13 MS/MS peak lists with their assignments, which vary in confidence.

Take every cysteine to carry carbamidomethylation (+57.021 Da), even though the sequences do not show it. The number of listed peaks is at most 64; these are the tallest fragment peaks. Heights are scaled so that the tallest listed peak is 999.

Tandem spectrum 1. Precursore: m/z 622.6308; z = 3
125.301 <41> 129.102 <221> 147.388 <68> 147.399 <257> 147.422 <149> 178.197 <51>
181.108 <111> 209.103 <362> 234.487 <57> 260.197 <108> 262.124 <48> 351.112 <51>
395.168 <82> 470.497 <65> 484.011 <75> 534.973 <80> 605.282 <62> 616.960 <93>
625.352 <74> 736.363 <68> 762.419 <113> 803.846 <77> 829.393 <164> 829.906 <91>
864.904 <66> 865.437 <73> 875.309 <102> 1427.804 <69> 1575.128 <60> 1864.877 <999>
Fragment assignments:
260.197 y2 +LK
762.419 y6
736.363 y12^2
829.393 y14^2 +AD
864.904 y15^2 +A
209.103 b2 +HA
395.168 b4 +AD
875.309 b8
803.846 b14^2
129.102 y1-18
181.108 a2
616.960 p-17^3
Likeliest peptide: HAADSYDDTKHEVHLK
Posterior probability: 0.90

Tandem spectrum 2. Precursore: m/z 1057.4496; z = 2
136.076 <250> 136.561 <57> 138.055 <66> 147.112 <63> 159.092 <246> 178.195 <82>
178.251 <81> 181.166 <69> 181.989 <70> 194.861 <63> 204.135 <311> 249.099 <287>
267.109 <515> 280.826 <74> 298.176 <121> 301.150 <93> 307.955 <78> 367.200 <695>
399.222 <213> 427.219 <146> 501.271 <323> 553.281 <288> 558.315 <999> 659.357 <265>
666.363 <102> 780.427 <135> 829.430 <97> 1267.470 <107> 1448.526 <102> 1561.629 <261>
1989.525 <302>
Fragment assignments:
147.112 y1 +K
204.135 y2 +G
367.200 y3 +Y
553.281 y4 +W
666.363 y5 +L
829.430 y6 +Y
267.109 b2 +EH
1448.526 b13
1561.629 b14 +L
249.099 b2-18
1267.470 b12-18
136.076 Imm-Y
159.092 Imm-W
Likeliest peptide: EHGDTADQCAEAYLWYGK
Posterior probability: 0.90

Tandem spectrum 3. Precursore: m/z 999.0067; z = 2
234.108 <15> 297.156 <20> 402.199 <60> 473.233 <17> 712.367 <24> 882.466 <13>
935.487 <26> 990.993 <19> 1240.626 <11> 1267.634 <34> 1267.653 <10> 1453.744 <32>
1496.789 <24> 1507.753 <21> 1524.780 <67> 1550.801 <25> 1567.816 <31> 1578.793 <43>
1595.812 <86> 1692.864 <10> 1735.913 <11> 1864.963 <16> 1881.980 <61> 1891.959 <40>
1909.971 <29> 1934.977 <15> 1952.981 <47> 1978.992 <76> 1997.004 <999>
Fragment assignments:
234.108 y2 +QS
402.199 y4 +PA
473.233 y5 +A
712.367 y8 +PAA
1881.980 y19
1453.744 b14
1524.780 b15 +A
1595.812 b16 +A
1692.864 b17 +P
882.466 b18^2 +A
1891.959 b19 +Q
1864.963 y19-17
1267.634 b12-18
1507.753 b15-17
1578.793 b16-17
1496.789 a15
1567.816 a16
1997.004 p
297.156 PAQ internal
Likeliest peptide: DRIREEAAATATPAAAPAQS
Posterior probability: 0.90

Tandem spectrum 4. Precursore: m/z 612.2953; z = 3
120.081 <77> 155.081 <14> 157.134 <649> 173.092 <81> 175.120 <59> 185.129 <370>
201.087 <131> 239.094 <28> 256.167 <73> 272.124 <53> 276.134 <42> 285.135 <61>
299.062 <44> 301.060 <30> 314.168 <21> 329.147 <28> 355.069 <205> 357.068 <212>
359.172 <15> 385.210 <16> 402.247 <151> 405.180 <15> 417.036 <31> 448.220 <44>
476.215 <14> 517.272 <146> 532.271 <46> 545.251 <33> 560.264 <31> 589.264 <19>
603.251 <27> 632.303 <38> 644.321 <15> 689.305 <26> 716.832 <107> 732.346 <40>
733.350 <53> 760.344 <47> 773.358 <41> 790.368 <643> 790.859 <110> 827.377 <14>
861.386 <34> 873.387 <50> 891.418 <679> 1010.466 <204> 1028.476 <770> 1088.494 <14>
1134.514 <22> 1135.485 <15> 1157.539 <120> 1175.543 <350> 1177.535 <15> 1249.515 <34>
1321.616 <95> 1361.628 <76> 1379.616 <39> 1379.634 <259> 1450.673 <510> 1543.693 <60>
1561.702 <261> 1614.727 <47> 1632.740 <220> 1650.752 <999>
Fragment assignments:
175.120 y1 +R
402.247 y3 +QV
517.272 y4 +D
632.303 y5 +D
733.350 y6 +T
790.368 y7 +G
891.418 y8 +T
1028.476 y9 +H
1175.543 y10 +F
1379.634 y12 +GF
1450.673 y13 +A
1650.752 y15 +AE
185.129 b2 +AL
256.167 b3 +A
385.210 b4 +E
1561.702 b15
1010.466 y9-18
1157.539 y10-18
1361.628 y12-18
716.832 y13-18^2
1632.740 y15-18
1543.693 b15-18
157.134 a2
173.092 AE-28 internal
201.087 AE internal
272.124 AEA internal
276.134 AGF internal
285.135 FH internal
329.147 AEAG internal
405.180 EAGF internal
120.081 Imm-F
Likeliest peptide: ALAEAGFFHTGTDDQVR
Posterior probability: 0.99

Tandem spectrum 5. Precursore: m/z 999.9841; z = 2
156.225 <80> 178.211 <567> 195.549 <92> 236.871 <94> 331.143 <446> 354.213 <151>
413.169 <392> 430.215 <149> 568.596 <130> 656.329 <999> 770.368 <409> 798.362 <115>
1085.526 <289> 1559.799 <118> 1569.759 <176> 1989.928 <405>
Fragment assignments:
656.329 y6
770.368 y7 +N
1085.526 y10 +MAI
1569.759 y15
331.143 b4
430.215 b5 +V
413.169 PGEE internal
Likeliest peptide: GAMAVVDGNVMAINPGEEPK
Posterior probability: 0.90

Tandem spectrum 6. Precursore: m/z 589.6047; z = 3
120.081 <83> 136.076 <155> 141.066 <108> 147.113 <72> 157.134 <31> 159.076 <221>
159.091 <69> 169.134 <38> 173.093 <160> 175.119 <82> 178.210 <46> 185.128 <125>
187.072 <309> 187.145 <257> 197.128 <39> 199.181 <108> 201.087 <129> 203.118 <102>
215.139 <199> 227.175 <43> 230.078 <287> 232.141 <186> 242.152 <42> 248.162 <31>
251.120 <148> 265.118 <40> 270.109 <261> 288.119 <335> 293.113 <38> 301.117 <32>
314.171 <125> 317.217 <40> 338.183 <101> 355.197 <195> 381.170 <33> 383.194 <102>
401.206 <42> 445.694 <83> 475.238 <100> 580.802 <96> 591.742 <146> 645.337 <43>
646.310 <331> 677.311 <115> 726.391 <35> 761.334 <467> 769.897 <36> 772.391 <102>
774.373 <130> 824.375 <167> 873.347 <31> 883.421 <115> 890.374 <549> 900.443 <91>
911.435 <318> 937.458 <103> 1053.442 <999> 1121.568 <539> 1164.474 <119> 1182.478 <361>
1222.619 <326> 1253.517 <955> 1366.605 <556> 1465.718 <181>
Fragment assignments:
175.119 y1 +R
338.183 y2 +Y
475.238 y3 +H
646.310 y5 +GN
761.334 y6 +D
381.170 y6^2
890.374 y7 +E
445.694 y7^2
1053.442 y8 +Y
1182.478 y9 +E
591.742 y9^2
1253.517 y10 +A
1366.605 y11 +I
187.072 b2 +GE
288.119 b3 +T
401.206 b4 +I
873.347 y7-17
1164.474 y9-18
270.109 b3-18
383.194 b4-18
159.076 a2
157.134 IA-28 internal
173.093 AE-28 internal
185.128 IA internal
187.145 TI-28 internal
197.128 TI-18 internal
199.181 II-28 internal
201.087 AE internal
215.139 TI internal
227.175 II internal
265.118 EY-28 internal
293.113 EY internal
314.171 IAE internal
136.076 Imm-Y
Likeliest peptide: GETIIAEYEDGNHYR
Posterior probability: 0.99

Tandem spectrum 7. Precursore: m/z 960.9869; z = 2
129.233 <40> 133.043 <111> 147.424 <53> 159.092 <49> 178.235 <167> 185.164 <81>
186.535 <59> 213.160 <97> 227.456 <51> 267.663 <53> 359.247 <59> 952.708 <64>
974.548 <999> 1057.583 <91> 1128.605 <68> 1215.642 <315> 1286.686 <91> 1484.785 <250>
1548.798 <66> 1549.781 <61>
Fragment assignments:
974.548 y9
1548.798 y15
213.160 b2 +VI
1057.583 y10-64
1215.642 y12-64
1286.686 y13-64
1484.785 y15-64
185.164 a2
133.043 Imm-C(cam)
Likeliest peptide: VICPTASAM[Oxidation]PVTLNAGFR
Posterior probability: 0.60
Alternatives: something unlisted (prob. 0.40)

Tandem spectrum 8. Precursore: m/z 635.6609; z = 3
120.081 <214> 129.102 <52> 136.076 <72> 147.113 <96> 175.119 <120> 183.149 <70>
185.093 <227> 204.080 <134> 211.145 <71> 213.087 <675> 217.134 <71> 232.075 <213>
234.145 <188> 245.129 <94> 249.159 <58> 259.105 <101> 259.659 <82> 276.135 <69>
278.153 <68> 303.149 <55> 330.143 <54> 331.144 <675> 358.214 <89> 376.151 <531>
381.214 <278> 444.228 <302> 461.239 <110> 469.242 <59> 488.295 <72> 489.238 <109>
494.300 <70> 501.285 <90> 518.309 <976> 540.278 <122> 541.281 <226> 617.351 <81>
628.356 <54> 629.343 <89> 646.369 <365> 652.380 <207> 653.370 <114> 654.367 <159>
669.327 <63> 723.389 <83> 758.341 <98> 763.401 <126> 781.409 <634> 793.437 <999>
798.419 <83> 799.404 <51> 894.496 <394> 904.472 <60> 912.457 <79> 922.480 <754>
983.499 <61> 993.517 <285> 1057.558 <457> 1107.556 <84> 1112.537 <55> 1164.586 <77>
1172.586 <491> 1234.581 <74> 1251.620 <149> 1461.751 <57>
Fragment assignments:
175.119 y1 +R
518.309 y4 +PFV
259.659 y4^2
646.369 y5 +Q
793.437 y6 +F
922.480 y7 +E
993.517 y8 +A
1107.556 y9 +N
1164.586 y10 +G
1251.620 y11 +S
1461.751 y13 +PL
232.075 b2 +CA
331.144 b3 +V
444.228 b4 +L
541.281 b5 +P
654.367 b6 +L
798.419 b8 +SG
912.457 b9 +N
983.499 b10 +A
1112.537 b11 +E
501.285 y4-17
629.343 y5-17
904.472 y7-18
1234.581 y11-17
723.389 b7-18
204.080 a2
303.149 a3
183.149 LP-28 internal
211.145 LP internal
217.134 PF-28 internal
245.129 PF internal
259.105 SGN internal
276.135 FQ internal
330.143 SGNA internal
469.242 PLSGN internal
540.278 PLSGNA internal
120.081 Imm-F
Likeliest peptide: CAVLPLSGNAEFQPFVR
Posterior probability: 0.99

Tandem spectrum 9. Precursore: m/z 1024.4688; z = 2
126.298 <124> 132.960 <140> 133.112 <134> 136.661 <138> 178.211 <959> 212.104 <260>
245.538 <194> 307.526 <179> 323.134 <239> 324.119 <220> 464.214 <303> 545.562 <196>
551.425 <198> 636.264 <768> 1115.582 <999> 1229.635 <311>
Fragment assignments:
464.214 y4
636.264 y6 +GD
1115.582 y11
1229.635 y12 +N
212.104 b2 +NP
323.134 b3-18
324.119 b3-17
Likeliest peptide: NPETM[Oxidation]ETNPGLIVGDMGEK
Posterior probability: 0.90

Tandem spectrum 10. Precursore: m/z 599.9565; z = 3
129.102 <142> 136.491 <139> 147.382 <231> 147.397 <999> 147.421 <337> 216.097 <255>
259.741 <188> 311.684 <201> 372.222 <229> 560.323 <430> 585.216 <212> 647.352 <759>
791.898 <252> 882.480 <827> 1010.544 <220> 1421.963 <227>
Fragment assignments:
882.480 y8
647.352 y12^2
791.898 y14^2 +CE
216.097 b2 +SQ
Likeliest peptide: SQCEPDAKPNAQTVPR
Posterior probability: 0.60
Alternatives: something unlisted (prob. 0.40)

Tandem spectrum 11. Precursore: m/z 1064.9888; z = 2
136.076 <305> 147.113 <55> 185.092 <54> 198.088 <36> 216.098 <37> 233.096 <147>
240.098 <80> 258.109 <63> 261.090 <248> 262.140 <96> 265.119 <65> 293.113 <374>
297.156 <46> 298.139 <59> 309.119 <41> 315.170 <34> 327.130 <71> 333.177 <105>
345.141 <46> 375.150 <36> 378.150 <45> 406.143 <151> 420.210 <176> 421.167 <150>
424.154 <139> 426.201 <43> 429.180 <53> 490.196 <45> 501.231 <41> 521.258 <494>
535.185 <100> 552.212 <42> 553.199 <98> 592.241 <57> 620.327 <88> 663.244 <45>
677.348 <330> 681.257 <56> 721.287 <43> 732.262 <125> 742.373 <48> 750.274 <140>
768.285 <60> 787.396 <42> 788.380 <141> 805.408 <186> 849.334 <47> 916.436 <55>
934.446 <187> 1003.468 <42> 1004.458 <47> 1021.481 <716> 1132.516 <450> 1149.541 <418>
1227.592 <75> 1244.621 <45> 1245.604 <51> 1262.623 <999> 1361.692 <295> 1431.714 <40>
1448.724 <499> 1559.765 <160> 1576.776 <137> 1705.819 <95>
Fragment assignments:
147.113 y1 +K
262.140 y2 +D
333.177 y3 +A
420.210 y4 +S
521.258 y5 +T
620.327 y6 +V
677.348 y7 +G
805.408 y8 +Q
934.446 y9 +E
1021.481 y10 +S
1149.541 y11 +Q
1262.623 y12 +L
1361.692 y13 +V
1448.724 y14 +S
1576.776 y15 +Q
1705.819 y16 +E
261.090 b2 +EM
424.154 b3 +Y
553.199 b4 +E
681.257 b5 +Q
768.285 b6 +S
315.170 y3-18
787.396 y8-18
788.380 y8-17
916.436 y9-18
1003.468 y10-18
1004.458 y10-17
1132.516 y11-17
1244.621 y12-18
1245.604 y12-17
1559.765 y15-17
406.143 b3-18
535.185 b4-18
663.244 b5-18
750.274 b6-18
233.096 a2
198.088 QS-18 internal
216.098 QS internal
240.098 EQ-18 internal
258.109 EQ internal
265.119 YE-28 internal
293.113 YE internal
327.130 EQS-18 internal
345.141 EQS internal
375.150 TSAD internal
552.212 MYEQ internal
136.076 Imm-Y
Likeliest peptide: EMYEQSVLQSEQGVTSADK
Posterior probability: 0.99

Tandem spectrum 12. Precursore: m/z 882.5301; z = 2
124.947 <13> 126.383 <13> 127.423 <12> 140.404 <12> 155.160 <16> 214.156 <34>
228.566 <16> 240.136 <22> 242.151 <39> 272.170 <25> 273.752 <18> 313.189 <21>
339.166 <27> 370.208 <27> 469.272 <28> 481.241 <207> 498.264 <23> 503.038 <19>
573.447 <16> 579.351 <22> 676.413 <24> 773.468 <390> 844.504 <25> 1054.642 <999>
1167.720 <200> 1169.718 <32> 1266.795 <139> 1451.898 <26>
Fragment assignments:
272.170 y2 +PR
579.351 y5 +PPL
676.413 y6 +P
773.468 y7 +P
844.504 y8 +A
1054.642 y10 +PL
1167.720 y11 +L
1266.795 y12 +V
1451.898 y14 +NA
242.151 b2 +QL
313.189 b3 +A
498.264 b5 +NA
481.241 b5-17
214.156 a2
370.208 LANA internal
Likeliest peptide: QLANAVLPLAPPPPLPR
Posterior probability: 0.99

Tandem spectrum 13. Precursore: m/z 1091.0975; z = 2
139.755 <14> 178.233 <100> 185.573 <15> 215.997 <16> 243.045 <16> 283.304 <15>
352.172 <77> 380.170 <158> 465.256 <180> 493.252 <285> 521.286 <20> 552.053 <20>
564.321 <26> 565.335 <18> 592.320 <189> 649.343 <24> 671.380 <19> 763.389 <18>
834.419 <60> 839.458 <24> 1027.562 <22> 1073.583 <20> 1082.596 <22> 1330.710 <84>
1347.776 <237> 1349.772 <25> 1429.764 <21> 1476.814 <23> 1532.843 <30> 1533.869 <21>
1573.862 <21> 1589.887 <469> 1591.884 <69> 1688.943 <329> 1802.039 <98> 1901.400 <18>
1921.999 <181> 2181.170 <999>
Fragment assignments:
671.380 y6
839.458 y8 +PA
1347.776 y13
1532.843 y16 +GGA
1589.887 y17 +G
1688.943 y18 +V
1802.039 y19 +L
380.170 b5
493.252 b6 +L
592.320 b7 +V
649.343 b8 +G
763.389 b10 +GG
834.419 b11 +A
1921.999 b22
352.172 a5
465.256 a6
1082.596 p-17^2
Likeliest peptide: AGGGHLVGGGAPGVVRPAPAQDIK
Posterior probability: 0.90

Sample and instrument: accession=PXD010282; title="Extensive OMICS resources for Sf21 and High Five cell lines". The study covers Spodoptera frugiperda and Trichoplusia ni. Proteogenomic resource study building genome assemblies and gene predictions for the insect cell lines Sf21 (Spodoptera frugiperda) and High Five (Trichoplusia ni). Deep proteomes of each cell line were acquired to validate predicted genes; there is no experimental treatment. The sample was digested using trypsin. Fragments with a clear isotope pattern were recalculated as singly charged ions.